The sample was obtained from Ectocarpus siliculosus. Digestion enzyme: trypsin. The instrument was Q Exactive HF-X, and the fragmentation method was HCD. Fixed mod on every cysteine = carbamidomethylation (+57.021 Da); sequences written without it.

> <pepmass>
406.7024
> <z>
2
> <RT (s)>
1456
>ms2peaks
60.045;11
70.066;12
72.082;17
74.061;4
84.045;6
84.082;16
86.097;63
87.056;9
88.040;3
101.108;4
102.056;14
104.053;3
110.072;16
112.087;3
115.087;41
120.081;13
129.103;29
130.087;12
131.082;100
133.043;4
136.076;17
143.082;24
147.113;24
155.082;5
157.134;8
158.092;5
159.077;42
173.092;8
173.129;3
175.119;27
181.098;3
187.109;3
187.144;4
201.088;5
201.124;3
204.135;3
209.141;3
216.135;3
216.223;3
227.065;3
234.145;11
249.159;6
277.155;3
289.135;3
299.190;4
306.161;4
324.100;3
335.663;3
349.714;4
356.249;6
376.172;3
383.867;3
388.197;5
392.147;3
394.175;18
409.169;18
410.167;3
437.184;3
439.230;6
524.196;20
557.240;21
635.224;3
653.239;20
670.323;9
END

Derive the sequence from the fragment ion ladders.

The precursor sits at m/z 406.7024 with charge 2+, so the neutral mass is 811.390 Da.

y series, read from the C-terminus, starting from water plus a proton (19.018):
y1 147.113: +128.095 = K
y2 234.145: +87.032 = S
y3 394.175: +160.030 = C(+57.02)
y4 557.240: +163.065 = Y
y5 670.323: +113.083 = L/I
Taking the last y ion from MH+ leaves 142.07 = a mass that would fit A + A

These singly charged ions give only part of the sequence: [142.07]LYCSK. L is written for L/I.

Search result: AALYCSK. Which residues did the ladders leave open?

The gap of 142.07 is AA, calculated 142.074.
Its calculated mass is 811.390 Da, and the precursor gives 811.390.

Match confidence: 0.99
What each peak is: imm(S) = 60.045 | imm(K-NH3) = 84.082 | imm(L/I) = 86.097 | imm(K) = 101.108 | a2 = 115.087 | y1-H2O = 129.103 | y1-NH3 = 130.087 | imm(C(cam)) = 133.043 | imm(Y) = 136.076 | b2 = 143.082 | y1 = 147.113 | y2-H2O = 216.135 | y2 = 234.145 | y5^2 = 335.663 | y3 = 394.175 | int. LYC = 437.184 | y4 = 557.240 | y5 = 670.323